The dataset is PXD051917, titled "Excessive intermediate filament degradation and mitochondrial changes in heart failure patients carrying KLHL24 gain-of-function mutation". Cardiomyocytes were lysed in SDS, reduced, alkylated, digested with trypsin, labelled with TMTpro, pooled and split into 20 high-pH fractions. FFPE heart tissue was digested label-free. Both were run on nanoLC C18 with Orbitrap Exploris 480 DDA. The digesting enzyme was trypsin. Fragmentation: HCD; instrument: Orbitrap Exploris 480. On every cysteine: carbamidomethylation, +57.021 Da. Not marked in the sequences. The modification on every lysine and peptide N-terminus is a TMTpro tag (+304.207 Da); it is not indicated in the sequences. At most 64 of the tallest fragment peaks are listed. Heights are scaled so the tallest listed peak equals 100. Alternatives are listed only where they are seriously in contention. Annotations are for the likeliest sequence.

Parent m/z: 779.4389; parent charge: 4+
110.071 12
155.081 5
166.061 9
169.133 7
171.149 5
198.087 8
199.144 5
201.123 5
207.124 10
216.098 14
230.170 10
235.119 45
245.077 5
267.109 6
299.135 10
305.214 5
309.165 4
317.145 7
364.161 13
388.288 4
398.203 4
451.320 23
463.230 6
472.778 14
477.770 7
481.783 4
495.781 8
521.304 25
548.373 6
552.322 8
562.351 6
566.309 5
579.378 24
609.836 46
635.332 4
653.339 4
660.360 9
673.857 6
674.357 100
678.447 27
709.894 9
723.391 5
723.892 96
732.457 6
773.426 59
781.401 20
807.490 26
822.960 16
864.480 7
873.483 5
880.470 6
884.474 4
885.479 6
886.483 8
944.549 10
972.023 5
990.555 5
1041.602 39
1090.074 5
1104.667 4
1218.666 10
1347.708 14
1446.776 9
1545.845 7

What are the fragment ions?
451.320: y1 +K, 579.378: y2 +Q, 678.447: y3 +V, 807.490: y4 +E, 944.549: y5 +H, 472.778: y5 2+, 1041.602: y6 +P, 521.304: y6 2+, 885.479: y21 3+, 990.555: b6, 495.781: b6 2+, 552.322: b7 2+ +I, 1218.666: b8 +D, 609.836: b8 2+, 1347.708: b9 +E, 674.357: b9 2+, 1446.776: b10 +V, 723.892: b10 2+, 1545.845: b11 +V, 773.426: b11 2+, 822.960: b12 2+ +V, 873.483: b13 2+ +T, 562.351: y2-NH3, 864.480: b13-H2O 2+, 972.023: b15-H2O 2+, 171.149: internal-VV-CO, 198.087: internal-TN-H2O, 199.144: internal-VV, 201.123: internal-VT, 207.124: internal-PH-CO, 216.098: internal-TN, 235.119: internal-PH, 245.077: internal-DE, 267.109: internal-HE, 299.135: internal-TNT-H2O, 317.145: internal-TNT, 364.161: internal-PHE, 463.230: internal-PHEV, 110.071: imm H, 305.214: intact tag

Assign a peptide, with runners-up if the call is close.
RIEESAIDEVVVTNTIPHEVQK, probability 99%

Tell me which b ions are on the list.
b6, b7, b8, b9, b10, b11, b12 and b13.

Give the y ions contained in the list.
y1, y2, y3, y4, y5, y6 and y21.

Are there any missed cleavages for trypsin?
1 altogether: after R1.

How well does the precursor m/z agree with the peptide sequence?
The calculated m/z comes out at 779.4377, for an error of +1.5 ppm.